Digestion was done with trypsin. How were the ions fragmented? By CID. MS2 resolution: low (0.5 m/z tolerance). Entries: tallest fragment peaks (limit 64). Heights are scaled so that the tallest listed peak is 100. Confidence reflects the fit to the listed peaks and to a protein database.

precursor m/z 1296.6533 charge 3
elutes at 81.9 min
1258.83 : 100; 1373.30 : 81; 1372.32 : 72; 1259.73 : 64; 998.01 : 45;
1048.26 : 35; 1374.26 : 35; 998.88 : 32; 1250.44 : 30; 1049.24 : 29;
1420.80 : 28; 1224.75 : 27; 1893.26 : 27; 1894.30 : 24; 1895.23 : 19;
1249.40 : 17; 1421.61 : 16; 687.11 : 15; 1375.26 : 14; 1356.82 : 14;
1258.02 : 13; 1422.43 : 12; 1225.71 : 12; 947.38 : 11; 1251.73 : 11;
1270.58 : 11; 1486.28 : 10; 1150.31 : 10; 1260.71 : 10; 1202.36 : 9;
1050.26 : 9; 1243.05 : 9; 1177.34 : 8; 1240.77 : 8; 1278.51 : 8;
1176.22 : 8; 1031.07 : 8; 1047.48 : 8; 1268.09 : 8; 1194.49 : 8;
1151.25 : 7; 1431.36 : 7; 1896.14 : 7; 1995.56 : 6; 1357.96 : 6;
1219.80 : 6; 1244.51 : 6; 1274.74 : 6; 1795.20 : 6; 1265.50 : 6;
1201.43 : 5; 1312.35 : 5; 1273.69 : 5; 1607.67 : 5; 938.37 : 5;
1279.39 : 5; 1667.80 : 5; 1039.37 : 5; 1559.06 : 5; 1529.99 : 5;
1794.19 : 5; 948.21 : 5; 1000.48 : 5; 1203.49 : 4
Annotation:
- 1258.83: b(23)++
- 1372.32: y(12)+
- 998.01: y(18)++
- 1048.26: y(9)+
- 1049.24: y(9)+ 13C
- 1420.80: b(26)++
- 1224.75: y(33)+++
- 1249.40: b(23)-H2O++
- 1356.82: b(25)++
- 947.38: b(17)++
- 1202.36: b(22)++
- 1176.22: y(10)+
- 1047.48: y(19)++
- 938.37: b(17)-H2O++
- 1039.37: b(19)++
- 1559.06: y(28)++
Rank 1: TDPNQNTGTVIQHC(cam)DIVPSPDLIPVQPQFPSFLGR
Reliability: good
Molecular formula: C172H267N47O54S; Share of listed intensity explained: 40%; Cleavages seen: 9 of 34; Neutral mass: 3886.938 Da